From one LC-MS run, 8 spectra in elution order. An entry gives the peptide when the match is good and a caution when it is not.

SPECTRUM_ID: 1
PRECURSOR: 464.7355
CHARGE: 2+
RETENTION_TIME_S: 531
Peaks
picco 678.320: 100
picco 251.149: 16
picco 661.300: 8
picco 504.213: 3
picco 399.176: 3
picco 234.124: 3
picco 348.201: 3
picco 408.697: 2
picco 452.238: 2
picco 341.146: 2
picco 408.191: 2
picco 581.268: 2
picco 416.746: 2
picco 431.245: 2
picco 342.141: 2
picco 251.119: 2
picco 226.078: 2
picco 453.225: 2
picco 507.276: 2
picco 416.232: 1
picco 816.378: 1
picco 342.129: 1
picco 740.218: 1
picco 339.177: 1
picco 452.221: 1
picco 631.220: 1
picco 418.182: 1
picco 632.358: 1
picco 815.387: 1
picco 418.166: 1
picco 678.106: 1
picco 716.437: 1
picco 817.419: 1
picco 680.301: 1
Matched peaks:
- 452.221: y3 +NYR
- 581.268: y4 +E
- 678.320: y5 +P
- 815.387: y6 +H
- 408.191: y6²⁺
- 251.149: b2 +IH
- 348.201: b3 +P
- 661.300: y5-NH3
- 341.146: internal PEN
- 408.697: y6²⁺ iso1
Suggested sequence: IHPENYR (prob. 95%)

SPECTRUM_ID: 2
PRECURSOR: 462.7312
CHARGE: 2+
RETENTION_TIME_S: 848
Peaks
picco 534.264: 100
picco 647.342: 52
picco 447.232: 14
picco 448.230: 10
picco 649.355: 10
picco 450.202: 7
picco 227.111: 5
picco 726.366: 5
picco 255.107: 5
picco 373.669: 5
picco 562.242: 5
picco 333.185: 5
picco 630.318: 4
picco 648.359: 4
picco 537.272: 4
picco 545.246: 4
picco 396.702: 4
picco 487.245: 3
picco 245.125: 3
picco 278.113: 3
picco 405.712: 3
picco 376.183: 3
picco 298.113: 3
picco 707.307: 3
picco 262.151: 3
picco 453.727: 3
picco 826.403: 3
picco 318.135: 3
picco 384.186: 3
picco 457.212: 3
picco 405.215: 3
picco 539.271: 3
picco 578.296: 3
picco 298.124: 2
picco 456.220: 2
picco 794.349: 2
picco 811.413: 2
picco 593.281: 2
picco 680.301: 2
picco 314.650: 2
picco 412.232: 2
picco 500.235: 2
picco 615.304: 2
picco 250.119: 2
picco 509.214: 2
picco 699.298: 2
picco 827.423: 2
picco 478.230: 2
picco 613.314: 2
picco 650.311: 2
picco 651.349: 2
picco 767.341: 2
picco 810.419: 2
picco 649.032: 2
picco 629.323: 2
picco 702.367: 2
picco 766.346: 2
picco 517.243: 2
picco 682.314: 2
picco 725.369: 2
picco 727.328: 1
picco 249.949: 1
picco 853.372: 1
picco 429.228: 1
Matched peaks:
- 262.151: y2 +SR
- 333.185: y3 +A
- 447.232: y4 +N
- 534.264: y5 +S
- 647.342: y6 +I
- 810.419: y7 +Y
- 405.712: y7²⁺
- 278.113: b3 +GGY
- 478.230: b5 +IS
- 245.125: y2-NH3
- 429.228: y4-H2O
- 517.243: y5-NH3
- 630.318: y6-NH3
- 396.702: y7-H2O²⁺
- 250.119: a3
- 453.727: p-H2O²⁺
Suggested sequence: GGYISNASR (prob. 99%)

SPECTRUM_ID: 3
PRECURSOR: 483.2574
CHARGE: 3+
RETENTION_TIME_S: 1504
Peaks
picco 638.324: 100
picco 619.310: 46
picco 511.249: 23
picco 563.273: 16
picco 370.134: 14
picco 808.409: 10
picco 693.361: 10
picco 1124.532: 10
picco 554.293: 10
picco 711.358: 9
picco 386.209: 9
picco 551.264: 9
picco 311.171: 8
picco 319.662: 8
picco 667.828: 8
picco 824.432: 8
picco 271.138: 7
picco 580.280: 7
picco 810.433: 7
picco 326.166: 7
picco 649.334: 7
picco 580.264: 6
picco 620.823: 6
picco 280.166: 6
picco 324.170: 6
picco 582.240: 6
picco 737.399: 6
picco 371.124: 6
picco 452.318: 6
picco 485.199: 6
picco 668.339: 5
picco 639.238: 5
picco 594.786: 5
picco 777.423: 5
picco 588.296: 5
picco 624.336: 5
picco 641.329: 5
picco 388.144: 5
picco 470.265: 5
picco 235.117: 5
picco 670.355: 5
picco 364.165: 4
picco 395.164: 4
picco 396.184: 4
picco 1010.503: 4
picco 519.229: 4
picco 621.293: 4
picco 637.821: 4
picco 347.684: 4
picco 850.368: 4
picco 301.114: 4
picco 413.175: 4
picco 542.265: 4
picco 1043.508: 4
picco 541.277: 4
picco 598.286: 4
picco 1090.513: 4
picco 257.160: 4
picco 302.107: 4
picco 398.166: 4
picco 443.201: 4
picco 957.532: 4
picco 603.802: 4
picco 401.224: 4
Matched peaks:
- 541.277: y4
- 271.138: y4²⁺
- 638.324: y5 +P
- 319.662: y5²⁺
- 737.399: y6 +V
- 824.432: y7 +S
- 1124.532: y10 +N[Deamidated]GQ
- 619.310: y11²⁺ +L
- 667.828: y12²⁺ +P
- 624.336: b6
- 711.358: b7 +S
- 810.433: b8 +V
- 257.160: y2-H2O
- 386.209: y3-H2O
- 621.293: y5-NH3
- 693.361: b7-H2O
- 235.117: internal PH
- 301.114: internal N[Deamidated]GQ
- 388.144: internal N[Deamidated]GQS
- 395.164: internal HEQ
- 511.249: internal PLN[Deamidated]GQ
Suggested sequence: IPLN[Deamidated]GQSVPHEQK (prob. 75%); alternatively IPLNGQ[Deamidated]SVPHEQK (prob. 20%)

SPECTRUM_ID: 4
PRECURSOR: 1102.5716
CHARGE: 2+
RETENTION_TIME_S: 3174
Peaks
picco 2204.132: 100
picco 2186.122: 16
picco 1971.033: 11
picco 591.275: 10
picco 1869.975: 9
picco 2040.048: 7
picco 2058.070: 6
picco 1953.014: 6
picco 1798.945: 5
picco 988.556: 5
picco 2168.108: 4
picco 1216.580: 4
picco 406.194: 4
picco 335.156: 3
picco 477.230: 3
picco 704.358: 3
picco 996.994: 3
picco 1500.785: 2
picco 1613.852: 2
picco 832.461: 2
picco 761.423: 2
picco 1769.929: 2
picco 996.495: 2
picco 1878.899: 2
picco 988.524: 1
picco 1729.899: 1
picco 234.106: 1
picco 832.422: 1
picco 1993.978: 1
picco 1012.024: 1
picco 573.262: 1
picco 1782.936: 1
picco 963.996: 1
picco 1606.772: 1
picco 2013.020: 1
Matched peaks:
- 234.106: y2 +SQ
- 335.156: y3 +T
- 406.194: y4 +A
- 477.230: y5 +A
- 591.275: y6 +N
- 704.358: y7 +I
- 832.422: y8 +Q
- 1216.580: y12
- 1606.772: y15 +YAR
- 1878.899: y18 +SGQ
- 996.495: y19²⁺ +L
- 761.423: b7
- 832.461: b8 +A
- 988.556: b9 +R
- 1500.785: b14
- 1613.852: b15 +I
- 1798.945: b17 +NA
- 1869.975: b18 +A
- 1971.033: b19 +T
- 2058.070: b20 +S
- 573.262: y6-H2O
- 1953.014: b19-H2O
- 2040.048: b20-H2O
- 2204.132: p
- 996.994: y19²⁺ iso1
Suggested sequence: IVLSGQYARPTDAQINAATSQ (prob. 99%)

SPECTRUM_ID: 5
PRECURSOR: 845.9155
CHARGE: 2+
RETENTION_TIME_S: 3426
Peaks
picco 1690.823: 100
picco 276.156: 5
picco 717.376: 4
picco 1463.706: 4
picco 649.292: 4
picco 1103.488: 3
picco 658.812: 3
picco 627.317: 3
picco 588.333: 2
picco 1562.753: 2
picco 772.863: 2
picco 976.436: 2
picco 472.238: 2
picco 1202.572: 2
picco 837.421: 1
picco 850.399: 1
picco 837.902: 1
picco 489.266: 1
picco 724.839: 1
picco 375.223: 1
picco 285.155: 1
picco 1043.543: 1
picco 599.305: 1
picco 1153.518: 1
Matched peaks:
- 276.156: y2 +EK
- 375.223: y3 +V
- 489.266: y4 +N
- 588.333: y5 +V
- 717.376: y6 +E
- 1463.706: y13
- 1562.753: y14 +V
- 285.155: b4
- 649.292: b7 +IND[Cation:Na]
- 1103.488: b11
- 1202.572: b12 +V
- 472.238: y4-NH3
- 1690.823: p
Suggested sequence: GAVGINDPDIEVNVEK + a sodium ion in place of a proton (+21.982 Da) (site open) (prob. 90%)

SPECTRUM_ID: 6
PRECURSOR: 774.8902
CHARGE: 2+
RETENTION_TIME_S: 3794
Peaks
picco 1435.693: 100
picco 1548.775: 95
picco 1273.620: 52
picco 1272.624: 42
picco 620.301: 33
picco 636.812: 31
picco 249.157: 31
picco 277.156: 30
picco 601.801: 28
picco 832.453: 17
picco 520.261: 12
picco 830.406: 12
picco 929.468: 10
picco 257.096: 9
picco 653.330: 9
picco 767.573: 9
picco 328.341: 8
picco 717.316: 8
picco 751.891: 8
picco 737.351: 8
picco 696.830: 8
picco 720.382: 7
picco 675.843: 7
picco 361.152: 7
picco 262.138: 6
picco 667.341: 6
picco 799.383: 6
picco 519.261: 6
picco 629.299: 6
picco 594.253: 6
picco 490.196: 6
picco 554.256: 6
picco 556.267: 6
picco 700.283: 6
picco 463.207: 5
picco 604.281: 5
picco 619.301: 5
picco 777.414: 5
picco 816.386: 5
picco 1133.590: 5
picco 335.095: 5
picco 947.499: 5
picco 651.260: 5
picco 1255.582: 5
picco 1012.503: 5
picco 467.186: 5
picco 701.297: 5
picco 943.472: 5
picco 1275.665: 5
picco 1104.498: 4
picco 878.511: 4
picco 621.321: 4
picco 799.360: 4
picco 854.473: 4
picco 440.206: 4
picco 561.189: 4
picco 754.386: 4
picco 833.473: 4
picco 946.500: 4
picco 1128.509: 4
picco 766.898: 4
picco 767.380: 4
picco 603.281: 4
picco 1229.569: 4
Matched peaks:
- 262.138: y2 +DK
- 519.261: y4 +WA
- 620.301: y5 +T
- 832.453: y7 +LV
- 946.500: y8 +N
- 1272.624: y12
- 636.812: y12²⁺
- 1435.693: y13 +Y
- 277.156: b2 +IY
- 603.281: b6
- 717.316: b7 +N
- 830.406: b8 +L
- 929.468: b9 +V
- 1255.582: y12-NH3
- 700.283: b7-NH3
- 1012.503: b10-H2O
- 249.157: a2
- 1548.775: p
- 361.152: internal YAS[Dehydrated]G
- 1273.620: y12 iso1
Suggested sequence: IYAS[Dehydrated]GENLVTWADK (prob. 50%); alternatively IYASGE[Dehydrated]NLVTWADK (prob. 35%)

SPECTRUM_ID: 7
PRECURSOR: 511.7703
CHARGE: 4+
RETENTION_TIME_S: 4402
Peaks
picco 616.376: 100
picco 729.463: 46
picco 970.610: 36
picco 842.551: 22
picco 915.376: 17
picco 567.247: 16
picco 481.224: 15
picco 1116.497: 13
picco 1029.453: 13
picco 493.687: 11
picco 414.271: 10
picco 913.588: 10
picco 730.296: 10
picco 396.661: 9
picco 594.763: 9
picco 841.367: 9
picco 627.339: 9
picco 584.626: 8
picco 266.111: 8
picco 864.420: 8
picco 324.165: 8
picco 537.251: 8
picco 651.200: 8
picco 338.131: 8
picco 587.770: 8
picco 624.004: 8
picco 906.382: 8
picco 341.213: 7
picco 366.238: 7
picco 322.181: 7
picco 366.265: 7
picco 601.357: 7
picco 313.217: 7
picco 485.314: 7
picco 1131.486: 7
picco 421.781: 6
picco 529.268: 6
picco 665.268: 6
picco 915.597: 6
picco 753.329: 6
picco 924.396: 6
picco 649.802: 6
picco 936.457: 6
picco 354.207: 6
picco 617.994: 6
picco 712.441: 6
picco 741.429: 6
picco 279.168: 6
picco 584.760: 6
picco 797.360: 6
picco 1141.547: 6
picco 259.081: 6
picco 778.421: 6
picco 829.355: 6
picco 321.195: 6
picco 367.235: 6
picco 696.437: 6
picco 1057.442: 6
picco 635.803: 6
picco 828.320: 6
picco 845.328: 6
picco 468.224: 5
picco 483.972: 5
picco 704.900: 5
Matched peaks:
- 616.376: y5
- 729.463: y6 +I
- 842.551: y7 +L
- 421.781: y7²⁺
- 913.588: y8 +A
- 970.610: y9 +G
- 778.421: y13²⁺
- 624.004: y16³⁺ +INS
- 1131.486: b10
- 485.314: y4-NH3
- 712.441: y6-NH3
- 1057.442: b9-NH3
- 649.802: b12-NH3²⁺
Suggested sequence: SSINSHDWFGALINLNKK (prob. 90%)

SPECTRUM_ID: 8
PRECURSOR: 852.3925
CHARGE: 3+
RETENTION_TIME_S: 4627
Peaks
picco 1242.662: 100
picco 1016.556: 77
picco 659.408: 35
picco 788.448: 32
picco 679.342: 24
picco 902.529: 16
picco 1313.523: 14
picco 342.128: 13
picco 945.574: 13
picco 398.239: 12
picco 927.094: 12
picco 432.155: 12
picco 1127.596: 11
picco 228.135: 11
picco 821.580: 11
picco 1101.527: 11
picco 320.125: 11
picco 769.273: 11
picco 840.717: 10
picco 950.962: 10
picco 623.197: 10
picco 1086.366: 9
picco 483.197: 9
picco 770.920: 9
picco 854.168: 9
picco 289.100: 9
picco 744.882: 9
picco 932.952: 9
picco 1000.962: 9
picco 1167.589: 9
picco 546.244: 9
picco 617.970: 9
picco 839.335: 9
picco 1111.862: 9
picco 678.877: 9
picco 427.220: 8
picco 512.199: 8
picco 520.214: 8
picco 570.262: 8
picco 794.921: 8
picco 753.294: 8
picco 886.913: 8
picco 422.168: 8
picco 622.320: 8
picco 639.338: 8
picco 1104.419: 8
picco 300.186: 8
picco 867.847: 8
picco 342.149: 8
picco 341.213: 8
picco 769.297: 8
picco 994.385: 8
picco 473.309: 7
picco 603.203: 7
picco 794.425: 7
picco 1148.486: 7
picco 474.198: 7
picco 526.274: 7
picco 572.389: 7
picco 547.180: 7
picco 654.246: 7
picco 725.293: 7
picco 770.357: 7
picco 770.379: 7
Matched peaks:
- 473.309: y4
- 659.408: y6 +SV
- 788.448: y7 +E
- 1016.556: y9 +DI
- 1242.662: y11 +PE
- 679.342: y12²⁺ +N[Deamidated]
- 320.125: b3 +GFD
- 654.246: b6 +YGN
- 839.335: b8 +NA
- 1313.523: b12
- 1127.596: y10-H2O
- 342.128: internal N[Deamidated]PE
- 432.155: internal NAMD
Suggested sequence: GFDYGNNAMDIN[Deamidated]PEDIESVNVLK (prob. 55%); alternatively GFDYGNN[Deamidated]AMDINPEDIESVNVLK (prob. 25%); alternatively GFDYGN[Deamidated]NAMDINPEDIESVNVLK (prob. 5%)

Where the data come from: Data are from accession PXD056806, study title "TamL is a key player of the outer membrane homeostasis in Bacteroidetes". Sample source (organism): Flavobacterium johnsoniae. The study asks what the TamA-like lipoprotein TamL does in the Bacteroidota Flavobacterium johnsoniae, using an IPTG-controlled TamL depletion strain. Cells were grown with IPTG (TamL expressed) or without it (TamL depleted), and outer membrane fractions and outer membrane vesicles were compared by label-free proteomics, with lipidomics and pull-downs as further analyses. The sample: medium: CYE medium. Proteins were subjected to digestion with trypsin. The measurements were made on timsTOF Pro.